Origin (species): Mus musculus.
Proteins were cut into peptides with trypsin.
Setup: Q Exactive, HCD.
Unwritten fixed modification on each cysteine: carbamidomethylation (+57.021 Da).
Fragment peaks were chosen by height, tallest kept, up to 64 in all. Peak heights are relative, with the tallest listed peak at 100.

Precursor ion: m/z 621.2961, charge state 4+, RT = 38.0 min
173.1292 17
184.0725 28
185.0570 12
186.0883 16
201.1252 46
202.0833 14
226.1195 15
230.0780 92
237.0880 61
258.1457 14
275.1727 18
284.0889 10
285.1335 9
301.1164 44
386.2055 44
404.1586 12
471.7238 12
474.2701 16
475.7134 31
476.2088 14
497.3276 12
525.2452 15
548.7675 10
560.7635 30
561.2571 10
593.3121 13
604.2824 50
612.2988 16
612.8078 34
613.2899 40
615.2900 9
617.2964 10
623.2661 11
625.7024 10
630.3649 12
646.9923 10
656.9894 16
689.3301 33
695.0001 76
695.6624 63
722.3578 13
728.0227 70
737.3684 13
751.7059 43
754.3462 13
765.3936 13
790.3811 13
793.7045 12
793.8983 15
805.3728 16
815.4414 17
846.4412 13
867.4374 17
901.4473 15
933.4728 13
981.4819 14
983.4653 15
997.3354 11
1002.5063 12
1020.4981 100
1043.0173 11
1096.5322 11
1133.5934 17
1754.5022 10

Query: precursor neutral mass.
2481.155 Da; that is (m/z − 1.00728) times 4.

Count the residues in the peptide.
Length: 25 residues.

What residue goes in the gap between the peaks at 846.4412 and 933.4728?
Delta = 87.0316; match: serine (S) (residue mass 87.0320).

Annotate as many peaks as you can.
y10: 1020.50
b2: 230.08
y21^3: 695.00
y22^3: 728.02
b3: 301.12
y23^3: 751.71
y2: 275.17
y11: 1133.59
y4: 474.27
y18^2: 901.45
y16^2: 793.90
a2: 202.08
y2-NH3: 258.15
y9: 933.47
y8: 846.44
y10-H2O: 1002.51
y6: 630.36
b3-NH3: 284.09
y19^3: 646.99

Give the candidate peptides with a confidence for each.
NDAVSGHSQSSAAHISSSEGVQAQK
Confidence: 99%

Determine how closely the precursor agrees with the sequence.
Calculated m/z 621.2943 implies an error of +2.9 ppm.

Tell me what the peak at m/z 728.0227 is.
Peak m/z 728.0227 -> y22^3: the last 22 residues (VSGHSQSSAAHISSSEGVQAQK), charge 3+.

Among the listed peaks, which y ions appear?
y2, y4, y6, y8, y9, y10, y11, y16, y18, y19, y21, y22 and y23.

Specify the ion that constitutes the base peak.
m/z: 1020.4981 | Ion: y10 | Description: the last 10 residues (SSSEGVQAQK), charge 1+